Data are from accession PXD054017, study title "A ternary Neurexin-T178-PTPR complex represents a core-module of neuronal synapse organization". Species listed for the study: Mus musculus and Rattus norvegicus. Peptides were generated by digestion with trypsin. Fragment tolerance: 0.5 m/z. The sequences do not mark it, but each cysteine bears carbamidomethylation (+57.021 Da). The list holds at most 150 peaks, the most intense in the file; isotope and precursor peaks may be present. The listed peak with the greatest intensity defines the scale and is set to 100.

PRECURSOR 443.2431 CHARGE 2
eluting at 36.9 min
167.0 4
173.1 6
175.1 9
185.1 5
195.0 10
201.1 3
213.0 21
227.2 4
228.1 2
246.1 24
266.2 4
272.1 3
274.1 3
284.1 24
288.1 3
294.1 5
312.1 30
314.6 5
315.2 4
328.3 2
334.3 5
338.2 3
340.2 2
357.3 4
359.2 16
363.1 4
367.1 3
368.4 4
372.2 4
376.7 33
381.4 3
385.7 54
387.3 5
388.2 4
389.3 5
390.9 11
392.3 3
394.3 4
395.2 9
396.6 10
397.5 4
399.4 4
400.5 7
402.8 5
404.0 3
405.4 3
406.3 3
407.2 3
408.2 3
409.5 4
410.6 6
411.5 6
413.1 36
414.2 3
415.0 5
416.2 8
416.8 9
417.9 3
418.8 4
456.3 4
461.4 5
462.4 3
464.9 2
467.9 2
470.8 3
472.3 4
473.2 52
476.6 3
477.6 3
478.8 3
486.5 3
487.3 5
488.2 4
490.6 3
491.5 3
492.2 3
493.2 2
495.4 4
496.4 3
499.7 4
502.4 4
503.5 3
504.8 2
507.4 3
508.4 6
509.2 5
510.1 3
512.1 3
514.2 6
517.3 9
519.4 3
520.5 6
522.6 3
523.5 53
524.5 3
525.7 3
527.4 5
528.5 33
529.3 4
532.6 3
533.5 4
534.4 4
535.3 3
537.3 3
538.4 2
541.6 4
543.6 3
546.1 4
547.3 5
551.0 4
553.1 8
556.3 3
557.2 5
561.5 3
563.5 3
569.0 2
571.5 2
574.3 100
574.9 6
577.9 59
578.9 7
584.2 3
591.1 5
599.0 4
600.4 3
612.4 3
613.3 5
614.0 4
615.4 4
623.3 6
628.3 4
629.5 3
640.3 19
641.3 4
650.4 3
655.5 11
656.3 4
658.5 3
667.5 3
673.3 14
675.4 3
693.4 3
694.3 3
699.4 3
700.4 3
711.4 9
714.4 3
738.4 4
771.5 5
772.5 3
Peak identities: 175.1 is y1, 185.1 is a2, 195.0 is b2-H2O, 213.0 is b2, 246.1 is y2, 284.1 is a3, 294.1 is b3-H2O, 312.1 is b3, 359.2 is y3, 385.7 is y7^2, 395.2 is b4-H2O, 413.1 is b4, 414.2 is b4+i, 473.2 is y4, 574.3 is y5, 640.3 is b6, 641.3 is b6+i, 673.3 is y6, 711.4 is b7
Candidate peptides:
1) [+27.9949]-SPVTNIAR 0.75
2) S[+27.9949]PVTNIAR 0.10
The site of the modification is ambiguous.
Neutral mass: 884.472 Da